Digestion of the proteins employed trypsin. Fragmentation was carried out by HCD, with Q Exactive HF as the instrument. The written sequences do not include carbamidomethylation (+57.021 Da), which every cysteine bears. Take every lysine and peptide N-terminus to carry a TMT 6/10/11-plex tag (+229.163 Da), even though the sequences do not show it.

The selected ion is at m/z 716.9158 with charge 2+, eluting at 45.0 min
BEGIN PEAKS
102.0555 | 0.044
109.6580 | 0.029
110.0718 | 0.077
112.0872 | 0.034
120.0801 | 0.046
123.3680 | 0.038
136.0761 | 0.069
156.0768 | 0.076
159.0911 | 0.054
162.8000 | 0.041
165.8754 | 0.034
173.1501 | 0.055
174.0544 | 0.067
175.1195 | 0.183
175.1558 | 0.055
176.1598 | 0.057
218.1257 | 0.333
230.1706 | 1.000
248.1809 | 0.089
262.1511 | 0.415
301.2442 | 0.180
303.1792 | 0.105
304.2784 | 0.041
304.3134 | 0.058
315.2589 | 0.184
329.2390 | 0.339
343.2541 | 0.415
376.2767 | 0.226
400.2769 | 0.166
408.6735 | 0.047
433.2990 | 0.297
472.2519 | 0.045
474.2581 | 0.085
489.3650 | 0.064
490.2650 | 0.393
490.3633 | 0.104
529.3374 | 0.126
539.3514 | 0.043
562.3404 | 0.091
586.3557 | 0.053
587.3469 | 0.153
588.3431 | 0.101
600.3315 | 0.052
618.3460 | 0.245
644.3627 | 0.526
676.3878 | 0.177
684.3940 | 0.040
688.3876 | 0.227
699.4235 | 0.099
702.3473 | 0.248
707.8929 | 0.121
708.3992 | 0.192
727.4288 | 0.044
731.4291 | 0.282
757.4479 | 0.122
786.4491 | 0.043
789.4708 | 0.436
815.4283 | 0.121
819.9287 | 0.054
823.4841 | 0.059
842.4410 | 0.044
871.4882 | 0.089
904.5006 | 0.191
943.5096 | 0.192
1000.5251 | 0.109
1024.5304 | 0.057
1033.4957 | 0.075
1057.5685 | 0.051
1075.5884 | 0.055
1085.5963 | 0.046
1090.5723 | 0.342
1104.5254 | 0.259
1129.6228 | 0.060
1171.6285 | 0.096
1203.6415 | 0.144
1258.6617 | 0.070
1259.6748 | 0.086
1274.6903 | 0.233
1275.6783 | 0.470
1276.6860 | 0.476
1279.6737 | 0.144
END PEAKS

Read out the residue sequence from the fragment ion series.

The precursor's neutral mass is 1431.817 Da, given m/z 716.9158 and charge 2+.

y ladder, starting at 19.018 for water plus a proton, read from the C-terminus:
y1 376.2767: +357.2589 = K(+229.16)
y2 433.2990: +57.0223 = G
y4 676.3878: +243.0888 = a gap, perhaps D + Q, or E + N, or G + W
y5 789.4708: +113.0830 = L/I
y6 904.5006: +115.0298 = D
y7 1090.5723: +186.0717 = W
From the final y ion to the whole peptide (MH+): 342.25 = L/I with the terminal +229.16

We read the b series from the N-terminus, starting from a proton (1.007):
b1 343.2541: +342.2468 = L/I with the terminal +229.16
b2 529.3374: +186.0833 = W
b3 644.3627: +115.0253 = D
b4 757.4479: +113.0852 = L/I
b6 1000.5251: +243.0772 = a gap, perhaps D + Q, or E + N
Remainder from the last b ion to MH+ minus water: 414.29 = a gap, perhaps G + K(+229.16)

Combined: LWDL<gap 243.0772>GK. These steps give only the mass of each gap. Leu and Ile weigh the same, so both are written L.

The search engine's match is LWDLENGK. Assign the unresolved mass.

The gap of 243.0772 is EN, calculated 243.086.
The whole peptide comes to 1431.813 Da, against 1431.817 measured.

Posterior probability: 85%
Other candidates: LWDLNEGK (15%)
Peak identities under the best match: y_1 376.2767, y_2 433.2990, y_4 676.3878, y_5 789.4708, y_6 904.5006, y_7 1090.5723, b_1 343.2541, b_2 529.3374, b_3 644.3627, b_4 757.4479, b_6 1000.5251, b_7 1057.5685, a_1 315.2589, p-NH3++ 708.3992, Imm-E 102.0555, Imm-W 159.0911, whole tag 230.1706